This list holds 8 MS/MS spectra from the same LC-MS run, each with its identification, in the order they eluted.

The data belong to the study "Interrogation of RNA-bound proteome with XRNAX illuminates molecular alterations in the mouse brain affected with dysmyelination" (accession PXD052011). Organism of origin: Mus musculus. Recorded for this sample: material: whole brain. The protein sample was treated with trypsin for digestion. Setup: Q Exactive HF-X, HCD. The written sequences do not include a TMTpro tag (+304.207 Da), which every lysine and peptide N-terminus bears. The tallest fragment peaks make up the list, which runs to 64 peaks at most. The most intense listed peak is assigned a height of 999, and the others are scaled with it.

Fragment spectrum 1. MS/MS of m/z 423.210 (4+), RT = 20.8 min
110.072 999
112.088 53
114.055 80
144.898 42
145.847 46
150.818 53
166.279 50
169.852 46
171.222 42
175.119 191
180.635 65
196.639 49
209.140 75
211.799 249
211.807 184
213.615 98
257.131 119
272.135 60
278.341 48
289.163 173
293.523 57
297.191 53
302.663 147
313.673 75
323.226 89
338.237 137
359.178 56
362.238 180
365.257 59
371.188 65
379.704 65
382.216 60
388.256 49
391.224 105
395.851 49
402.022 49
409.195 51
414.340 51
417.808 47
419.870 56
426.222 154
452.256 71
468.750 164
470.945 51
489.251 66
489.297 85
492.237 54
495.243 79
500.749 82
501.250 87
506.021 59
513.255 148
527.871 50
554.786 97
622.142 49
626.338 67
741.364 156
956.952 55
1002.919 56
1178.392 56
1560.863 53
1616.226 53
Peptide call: M[Oxidation]M[Oxidation]NHVDLSHNR
Estimated confidence: secure
Alternative assignments: n/a
Monoisotopic mass: 1688.8047 Da; Backbone bonds with an ion: 8 of 10; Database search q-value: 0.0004; Observed mass: 1688.811 Da
Peaks accounted for:
110.072 999 imm H
112.088 53 imm R-NH3
114.055 80 n/a
144.898 42 n/a
145.847 46 n/a
150.818 53 n/a
166.279 50 n/a
169.852 46 n/a
171.222 42 n/a
175.119 191 y1
180.635 65 n/a
196.639 49 n/a
209.140 75 n/a
211.799 249 n/a
211.807 184 n/a
213.615 98 y3^2+
257.131 119 y4^2+
272.135 60 y2-NH3
278.341 48 n/a
289.163 173 y2
293.523 57 n/a
297.191 53 n/a
302.663 147 n/a
313.673 75 y5^2+
323.226 89 n/a
338.237 137 n/a
359.178 56 n/a
362.238 180 n/a
365.257 59 n/a
371.188 65 y6^2+
379.704 65 n/a
382.216 60 n/a
388.256 49 n/a
391.224 105 n/a
395.851 49 n/a
402.022 49 n/a
409.195 51 y3-NH3
414.340 51 n/a
417.808 47 n/a
419.870 56 n/a
426.222 154 y3
452.256 71 b1
468.750 164 n/a
470.945 51 n/a
489.251 66 y8^2+
489.297 85 n/a
492.237 54 n/a
495.243 79 y4-H2O
500.749 82 n/a
501.250 87 n/a
506.021 59 n/a
513.255 148 y4
527.871 50 n/a
554.786 97 n/a
622.142 49 n/a
626.338 67 y5
741.364 156 y6
956.952 55 n/a
1002.919 56 n/a
1178.392 56 n/a
1560.863 53 n/a
1616.226 53 n/a

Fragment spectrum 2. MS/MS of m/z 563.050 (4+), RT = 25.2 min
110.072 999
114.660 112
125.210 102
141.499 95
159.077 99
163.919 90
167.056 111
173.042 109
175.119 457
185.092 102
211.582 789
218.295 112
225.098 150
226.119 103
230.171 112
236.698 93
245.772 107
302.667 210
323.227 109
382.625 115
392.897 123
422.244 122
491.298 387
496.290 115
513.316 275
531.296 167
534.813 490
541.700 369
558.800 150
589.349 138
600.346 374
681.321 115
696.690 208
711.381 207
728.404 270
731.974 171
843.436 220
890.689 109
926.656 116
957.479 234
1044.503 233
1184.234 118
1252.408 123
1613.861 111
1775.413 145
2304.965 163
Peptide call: KEDSHSNDQSPQIR
Estimated confidence: secure
Alternative assignments: n/a
Monoisotopic mass: 2248.1693 Da; Backbone bonds with an ion: 9 of 13; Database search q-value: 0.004; Observed mass: 2248.171 Da
Peaks accounted for:
110.072 999 imm H
114.660 112 n/a
125.210 102 n/a
141.499 95 n/a
159.077 99 n/a
163.919 90 n/a
167.056 111 n/a
173.042 109 n/a
175.119 457 y1
185.092 102 SP internal
211.582 789 n/a
218.295 112 n/a
225.098 150 SH internal
226.119 103 PQ internal
230.171 112 n/a
236.698 93 n/a
245.772 107 n/a
302.667 210 n/a
323.227 109 n/a
382.625 115 n/a
392.897 123 n/a
422.244 122 n/a
491.298 387 b3^2+
496.290 115 y4-NH3
513.316 275 y4
531.296 167 n/a
534.813 490 b4^2+
541.700 369 n/a
558.800 150 precursor-NH3^4+
589.349 138 n/a
600.346 374 y5
681.321 115 n/a
696.690 208 n/a
711.381 207 y6-NH3
728.404 270 y6
731.974 171 n/a
843.436 220 y7
890.689 109 n/a
926.656 116 n/a
957.479 234 y8
1044.503 233 y9
1184.234 118 n/a
1252.408 123 n/a
1613.861 111 n/a
1775.413 145 n/a
2304.965 163 n/a

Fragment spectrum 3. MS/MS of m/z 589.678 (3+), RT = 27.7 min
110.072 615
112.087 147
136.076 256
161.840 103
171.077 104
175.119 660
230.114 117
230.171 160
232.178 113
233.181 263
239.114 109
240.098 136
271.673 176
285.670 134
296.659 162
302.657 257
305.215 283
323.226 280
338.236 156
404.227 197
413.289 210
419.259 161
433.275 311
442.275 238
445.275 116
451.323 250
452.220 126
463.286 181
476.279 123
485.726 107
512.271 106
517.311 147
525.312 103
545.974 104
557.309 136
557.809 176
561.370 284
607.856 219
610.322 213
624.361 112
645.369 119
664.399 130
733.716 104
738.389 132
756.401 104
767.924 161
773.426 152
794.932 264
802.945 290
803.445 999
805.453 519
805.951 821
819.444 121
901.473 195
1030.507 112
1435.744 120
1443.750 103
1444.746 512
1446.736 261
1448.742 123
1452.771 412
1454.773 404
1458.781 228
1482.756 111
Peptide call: KEYNALHQR
Estimated confidence: secure
Alternative assignments: n/a
Monoisotopic mass: 1766.0084 Da; Backbone bonds with an ion: 6 of 8; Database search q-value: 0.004; Observed mass: 1766.012 Da
Peaks accounted for:
110.072 615 imm H
112.087 147 imm R-NH3
136.076 256 imm Y
161.840 103 n/a
171.077 104 n/a
175.119 660 y1
230.114 117 n/a
230.171 160 n/a
232.178 113 n/a
233.181 263 n/a
239.114 109 n/a
240.098 136 n/a
271.673 176 n/a
285.670 134 n/a
296.659 162 n/a
302.657 257 n/a
305.215 283 intact tag
323.226 280 n/a
338.236 156 n/a
404.227 197 n/a
413.289 210 n/a
419.259 161 n/a
433.275 311 n/a
442.275 238 n/a
445.275 116 n/a
451.323 250 n/a
452.220 126 n/a
463.286 181 n/a
476.279 123 n/a
485.726 107 n/a
512.271 106 n/a
517.311 147 n/a
525.312 103 n/a
545.974 104 n/a
557.309 136 n/a
557.809 176 n/a
561.370 284 n/a
607.856 219 b5^2+
610.322 213 n/a
624.361 112 y5
645.369 119 n/a
664.399 130 b6^2+
733.716 104 n/a
738.389 132 n/a
756.401 104 n/a
767.924 161 n/a
773.426 152 n/a
794.932 264 n/a
802.945 290 n/a
803.445 999 n/a
805.453 519 n/a
805.951 821 n/a
819.444 121 n/a
901.473 195 y7
1030.507 112 y8
1435.744 120 n/a
1443.750 103 n/a
1444.746 512 n/a
1446.736 261 n/a
1448.742 123 n/a
1452.771 412 n/a
1454.773 404 n/a
1458.781 228 n/a
1482.756 111 n/a

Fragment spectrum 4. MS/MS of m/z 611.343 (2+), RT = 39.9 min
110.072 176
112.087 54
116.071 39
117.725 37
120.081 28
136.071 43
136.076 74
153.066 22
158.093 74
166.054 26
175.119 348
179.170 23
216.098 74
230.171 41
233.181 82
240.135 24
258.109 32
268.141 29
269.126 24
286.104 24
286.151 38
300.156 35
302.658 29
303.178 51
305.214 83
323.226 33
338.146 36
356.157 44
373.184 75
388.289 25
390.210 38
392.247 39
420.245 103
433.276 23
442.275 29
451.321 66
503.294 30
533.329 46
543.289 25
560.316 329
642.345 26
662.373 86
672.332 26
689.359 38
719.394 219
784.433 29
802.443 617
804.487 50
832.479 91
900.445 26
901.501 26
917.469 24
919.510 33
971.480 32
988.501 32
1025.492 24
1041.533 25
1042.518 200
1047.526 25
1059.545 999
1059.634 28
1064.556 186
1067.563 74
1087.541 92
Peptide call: DLEGLSQR
Estimated confidence: secure
Alternative assignments: n/a
Monoisotopic mass: 1220.6686 Da; Backbone bonds with an ion: 7 of 7; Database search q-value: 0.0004; Observed mass: 1220.671 Da
Peaks accounted for:
110.072 176 n/a
112.087 54 imm R-NH3
116.071 39 n/a
117.725 37 n/a
120.081 28 n/a
136.071 43 n/a
136.076 74 n/a
153.066 22 n/a
158.093 74 y1-NH3
166.054 26 n/a
175.119 348 y1
179.170 23 n/a
216.098 74 SQ internal
230.171 41 n/a
233.181 82 n/a
240.135 24 n/a
258.109 32 n/a
268.141 29 n/a
269.126 24 n/a
286.104 24 n/a
286.151 38 y2-NH3
300.156 35 LEG internal
302.658 29 n/a
303.178 51 y2
305.214 83 intact tag
323.226 33 n/a
338.146 36 n/a
356.157 44 n/a
373.184 75 y3-NH3
388.289 25 n/a
390.210 38 y3
392.247 39 a1
420.245 103 b1
433.276 23 n/a
442.275 29 n/a
451.321 66 n/a
503.294 30 y4
533.329 46 b2
543.289 25 y5-NH3
560.316 329 y5
642.345 26 n/a
662.373 86 b3
672.332 26 y6-NH3
689.359 38 y6
719.394 219 b4
784.433 29 y7-H2O
802.443 617 y7
804.487 50 n/a
832.479 91 b5
900.445 26 n/a
901.501 26 b6-H2O
917.469 24 n/a
919.510 33 b6
971.480 32 n/a
988.501 32 n/a
1025.492 24 n/a
1041.533 25 n/a
1042.518 200 n/a
1047.526 25 n/a
1059.545 999 n/a
1059.634 28 n/a
1064.556 186 n/a
1067.563 74 n/a
1087.541 92 n/a

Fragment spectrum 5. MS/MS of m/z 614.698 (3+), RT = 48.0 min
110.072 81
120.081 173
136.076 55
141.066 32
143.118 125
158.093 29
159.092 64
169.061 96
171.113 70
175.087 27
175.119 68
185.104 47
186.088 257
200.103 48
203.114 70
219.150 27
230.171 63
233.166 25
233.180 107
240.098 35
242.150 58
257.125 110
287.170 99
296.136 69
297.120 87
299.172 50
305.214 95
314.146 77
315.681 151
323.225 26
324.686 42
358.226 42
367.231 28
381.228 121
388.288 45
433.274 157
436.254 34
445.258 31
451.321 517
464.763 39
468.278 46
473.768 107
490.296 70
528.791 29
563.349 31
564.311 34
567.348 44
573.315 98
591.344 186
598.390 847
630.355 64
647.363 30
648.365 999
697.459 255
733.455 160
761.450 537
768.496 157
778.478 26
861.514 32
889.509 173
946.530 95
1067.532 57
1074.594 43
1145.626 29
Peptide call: QGTGLQGQAVFK
Estimated confidence: secure
Alternative assignments: n/a
Monoisotopic mass: 1841.0656 Da; Backbone bonds with an ion: 11 of 11; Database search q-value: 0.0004; Observed mass: 1841.072 Da
Peaks accounted for:
110.072 81 n/a
120.081 173 imm F
136.076 55 n/a
141.066 32 n/a
143.118 125 GL-CO internal
158.093 29 QG-CO internal
159.092 64 n/a
169.061 96 n/a
171.113 70 GL internal
175.087 27 n/a
175.119 68 n/a
185.104 47 n/a
186.088 257 QG internal
200.103 48 QA internal
203.114 70 n/a
219.150 27 n/a
230.171 63 n/a
233.166 25 n/a
233.180 107 n/a
240.098 35 n/a
242.150 58 LQ internal
257.125 110 GQA internal
287.170 99 n/a
296.136 69 n/a
297.120 87 n/a
299.172 50 GLQ internal
305.214 95 intact tag
314.146 77 QGQ internal
315.681 151 n/a
323.225 26 n/a
324.686 42 n/a
358.226 42 n/a
367.231 28 n/a
381.228 121 n/a
388.288 45 n/a
433.274 157 b1
436.254 34 n/a
445.258 31 n/a
451.321 517 y1
464.763 39 n/a
468.278 46 n/a
473.768 107 n/a
490.296 70 b2
528.791 29 n/a
563.349 31 a3
564.311 34 n/a
567.348 44 n/a
573.315 98 n/a
591.344 186 b3
598.390 847 y2
630.355 64 b4-H2O
647.363 30 n/a
648.365 999 b4
697.459 255 y3
733.455 160 a5
761.450 537 b5
768.496 157 y4
778.478 26 n/a
861.514 32 a6
889.509 173 b6
946.530 95 b7
1067.532 57 n/a
1074.594 43 b8
1145.626 29 b9

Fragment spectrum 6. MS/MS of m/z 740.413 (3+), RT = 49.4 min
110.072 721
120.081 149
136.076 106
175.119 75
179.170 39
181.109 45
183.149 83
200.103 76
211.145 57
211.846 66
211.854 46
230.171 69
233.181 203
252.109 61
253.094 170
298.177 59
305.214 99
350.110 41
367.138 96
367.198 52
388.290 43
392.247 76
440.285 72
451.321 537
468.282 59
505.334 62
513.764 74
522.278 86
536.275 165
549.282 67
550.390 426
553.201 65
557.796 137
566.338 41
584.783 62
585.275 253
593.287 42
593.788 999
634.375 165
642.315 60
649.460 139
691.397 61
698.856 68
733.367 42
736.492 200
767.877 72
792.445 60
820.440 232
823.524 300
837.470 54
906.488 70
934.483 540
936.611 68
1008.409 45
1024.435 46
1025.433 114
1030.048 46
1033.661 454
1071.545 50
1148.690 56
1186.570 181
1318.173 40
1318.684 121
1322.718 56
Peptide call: SLEGENHDPLSSVVK
Estimated confidence: secure
Alternative assignments: n/a
Monoisotopic mass: 2218.2091 Da; Backbone bonds with an ion: 14 of 14; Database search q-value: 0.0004; Observed mass: 2218.217 Da
Peaks accounted for:
110.072 721 imm H
120.081 149 n/a
136.076 106 n/a
175.119 75 n/a
179.170 39 n/a
181.109 45 n/a
183.149 83 PL-CO internal
200.103 76 n/a
211.145 57 PL internal
211.846 66 n/a
211.854 46 n/a
230.171 69 n/a
233.181 203 n/a
252.109 61 NH internal
253.094 170 HD internal
298.177 59 PLS internal
305.214 99 intact tag
350.110 41 n/a
367.138 96 NHD internal
367.198 52 n/a
388.290 43 n/a
392.247 76 b1
440.285 72 n/a
451.321 537 y1
468.282 59 n/a
505.334 62 b2
513.764 74 n/a
522.278 86 n/a
536.275 165 b7^2+
549.282 67 n/a
550.390 426 y2
553.201 65 n/a
557.796 137 n/a
566.338 41 y8-NH3^2+
584.783 62 b8-H2O^2+
585.275 253 b8-NH3^2+
593.287 42 n/a
593.788 999 b8^2+
634.375 165 b3
642.315 60 b9^2+
649.460 139 y3
691.397 61 b4
698.856 68 b10^2+
733.367 42 b11-H2O^2+
736.492 200 y4
767.877 72 n/a
792.445 60 a5
820.440 232 b5
823.524 300 y5
837.470 54 n/a
906.488 70 a6
934.483 540 b6
936.611 68 y6
1008.409 45 n/a
1024.435 46 n/a
1025.433 114 n/a
1030.048 46 n/a
1033.661 454 y7
1071.545 50 b7
1148.690 56 y8
1186.570 181 b8
1318.173 40 n/a
1318.684 121 n/a
1322.718 56 n/a

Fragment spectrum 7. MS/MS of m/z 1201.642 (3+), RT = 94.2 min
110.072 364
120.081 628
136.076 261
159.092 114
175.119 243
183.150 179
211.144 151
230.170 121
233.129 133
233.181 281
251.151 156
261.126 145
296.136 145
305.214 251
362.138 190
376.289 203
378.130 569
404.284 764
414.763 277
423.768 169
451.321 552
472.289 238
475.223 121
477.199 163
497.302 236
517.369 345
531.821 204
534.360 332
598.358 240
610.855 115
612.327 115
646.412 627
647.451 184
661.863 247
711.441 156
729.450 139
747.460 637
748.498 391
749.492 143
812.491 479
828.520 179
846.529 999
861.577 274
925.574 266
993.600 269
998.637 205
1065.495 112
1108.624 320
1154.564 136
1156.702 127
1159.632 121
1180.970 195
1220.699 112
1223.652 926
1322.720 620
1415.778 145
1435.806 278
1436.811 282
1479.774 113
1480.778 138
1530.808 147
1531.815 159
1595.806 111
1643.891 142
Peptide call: VLETVFDDVIM[Oxidation]VDVLDSGDSAHLTLM[Oxidation]K
Estimated confidence: secure
Alternative assignments: n/a
Monoisotopic mass: 3601.8756 Da; Backbone bonds with an ion: 18 of 26; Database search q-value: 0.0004; Observed mass: 3601.904 Da
Peaks accounted for:
110.072 364 imm H
120.081 628 imm F
136.076 261 n/a
159.092 114 n/a
175.119 243 n/a
183.150 179 n/a
211.144 151 n/a
230.170 121 n/a
233.129 133 n/a
233.181 281 n/a
251.151 156 HL internal
261.126 145 IM[Oxidation] internal
296.136 145 SAH internal
305.214 251 intact tag
362.138 190 M[Oxidation]VD internal
376.289 203 a1
378.130 569 FDD internal
404.284 764 b1
414.763 277 n/a
423.768 169 n/a
451.321 552 y1
472.289 238 n/a
475.223 121 DVIM[Oxidation] internal
477.199 163 VFDD internal
497.302 236 n/a
517.369 345 b2
531.821 204 y6^2+
534.360 332 y2-CH4SO
598.358 240 y2
610.855 115 y8^2+
612.327 115 n/a
646.412 627 b3
647.451 184 n/a
661.863 247 n/a
711.441 156 y3
729.450 139 b4-H2O
747.460 637 b4
748.498 391 n/a
749.492 143 n/a
812.491 479 y4
828.520 179 b5-H2O
846.529 999 b5
861.577 274 y5-CH4SO
925.574 266 y5
993.600 269 b6
998.637 205 y6-CH4SO
1065.495 112 n/a
1108.624 320 b7
1154.564 136 n/a
1156.702 127 y8-CH4SO
1159.632 121 n/a
1180.970 195 n/a
1220.699 112 y8
1223.652 926 b8
1322.720 620 b9
1415.778 145 y11-CH4SO
1435.806 278 b10
1436.811 282 b10 iso1
1479.774 113 y11
1480.778 138 y11 iso1
1530.808 147 y12-CH4SO
1531.815 159 y12-CH4SO iso1
1595.806 111 n/a
1643.891 142 y13-CH4SO

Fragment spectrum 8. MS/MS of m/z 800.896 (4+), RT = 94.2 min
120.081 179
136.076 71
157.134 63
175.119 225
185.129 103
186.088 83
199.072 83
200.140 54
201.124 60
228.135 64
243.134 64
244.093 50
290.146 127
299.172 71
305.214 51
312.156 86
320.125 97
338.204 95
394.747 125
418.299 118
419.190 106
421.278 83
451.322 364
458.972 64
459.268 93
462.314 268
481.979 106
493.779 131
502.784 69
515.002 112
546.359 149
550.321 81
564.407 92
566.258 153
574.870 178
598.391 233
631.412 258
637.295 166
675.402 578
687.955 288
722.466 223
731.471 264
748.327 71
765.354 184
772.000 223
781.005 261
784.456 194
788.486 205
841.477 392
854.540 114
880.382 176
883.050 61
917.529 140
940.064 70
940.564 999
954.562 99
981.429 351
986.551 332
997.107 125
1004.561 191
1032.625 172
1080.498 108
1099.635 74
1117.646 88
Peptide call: LQELESLIANLGTGDDM[Oxidation]VTDQAFEDR
Estimated confidence: secure
Alternative assignments: n/a
Monoisotopic mass: 3199.5515 Da; Backbone bonds with an ion: 16 of 25; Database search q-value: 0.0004; Observed mass: 3199.555 Da
Peaks accounted for:
120.081 179 imm F
136.076 71 n/a
157.134 63 n/a
175.119 225 y1
185.129 103 n/a
186.088 83 n/a
199.072 83 n/a
200.140 54 n/a
201.124 60 n/a
228.135 64 n/a
243.134 64 n/a
244.093 50 n/a
290.146 127 y2
299.172 71 IAN internal
305.214 51 intact tag
312.156 86 n/a
320.125 97 n/a
338.204 95 n/a
394.747 125 n/a
418.299 118 b1
419.190 106 y3
421.278 83 n/a
451.322 364 n/a
458.972 64 n/a
459.268 93 n/a
462.314 268 n/a
481.979 106 n/a
493.779 131 n/a
502.784 69 n/a
515.002 112 n/a
546.359 149 b2
550.321 81 n/a
564.407 92 n/a
566.258 153 y4
574.870 178 n/a
598.391 233 n/a
631.412 258 n/a
637.295 166 y5
675.402 578 b3
687.955 288 n/a
722.466 223 n/a
731.471 264 n/a
748.327 71 y6-NH3
765.354 184 y6
772.000 223 n/a
781.005 261 n/a
784.456 194 n/a
788.486 205 b4
841.477 392 n/a
854.540 114 n/a
880.382 176 y7
883.050 61 n/a
917.529 140 b5
940.064 70 n/a
940.564 999 n/a
954.562 99 n/a
981.429 351 y8
986.551 332 b6-H2O
997.107 125 n/a
1004.561 191 b6
1032.625 172 n/a
1080.498 108 y9
1099.635 74 b7-H2O
1117.646 88 b7